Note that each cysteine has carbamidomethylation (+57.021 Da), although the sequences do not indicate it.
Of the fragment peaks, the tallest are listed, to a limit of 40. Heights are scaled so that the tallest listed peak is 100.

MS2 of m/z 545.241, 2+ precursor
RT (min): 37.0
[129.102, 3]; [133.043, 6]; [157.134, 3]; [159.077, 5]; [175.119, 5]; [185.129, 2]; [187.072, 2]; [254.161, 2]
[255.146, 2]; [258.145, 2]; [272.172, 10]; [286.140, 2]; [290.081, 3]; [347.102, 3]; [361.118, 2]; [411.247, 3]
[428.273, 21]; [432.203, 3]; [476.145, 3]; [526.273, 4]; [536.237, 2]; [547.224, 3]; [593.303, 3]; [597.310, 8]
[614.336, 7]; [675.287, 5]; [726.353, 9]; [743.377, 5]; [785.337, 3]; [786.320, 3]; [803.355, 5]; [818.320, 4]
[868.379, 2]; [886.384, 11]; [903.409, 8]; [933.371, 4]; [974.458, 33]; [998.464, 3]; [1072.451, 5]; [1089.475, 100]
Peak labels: 175.12 -> y(1); 272.17 -> y(2); 428.27 -> y(3); 614.34 -> y(5); 743.38 -> y(6); 903.41 -> y(7); 187.07 -> b(2); 347.10 -> b(3); 476.15 -> b(4); 254.16 -> y(2)-H2O; 255.15 -> y(2)-NH3; 411.25 -> y(3)-NH3; 526.27 -> y(4)-NH3; 597.31 -> y(5)-NH3; 726.35 -> y(6)-NH3; 886.38 -> y(7)-NH3; 159.08 -> a(2); 536.24 -> precursor-H2O^2; 1089.48 -> precursor; 290.08 -> int. CE; 361.12 -> int. ACE; 133.04 -> immonium C(cam)
Putative peptide: DACEADRPR (0.99)
Elemental formula: C41H68N16O17S; Protein: Amine oxidase domain-containing protein (g.28406, A0A1B6GBZ3); Location: 307-315; Precursor neutral mass: 1088.467 Da; Termini: one end was not made by the enzyme

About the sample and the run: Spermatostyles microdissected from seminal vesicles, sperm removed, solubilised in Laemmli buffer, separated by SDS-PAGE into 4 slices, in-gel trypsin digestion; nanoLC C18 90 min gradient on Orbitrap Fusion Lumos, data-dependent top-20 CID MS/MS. Conditions of this sample: organism: Cuerna striata; material: spermatostyles (pooled from several males); extract: SDS-PAGE gel slice, in-gel tryptic digest; fraction: gel slice 3. Digest: trypsin. Mass spectrometer: Orbitrap Fusion Lumos.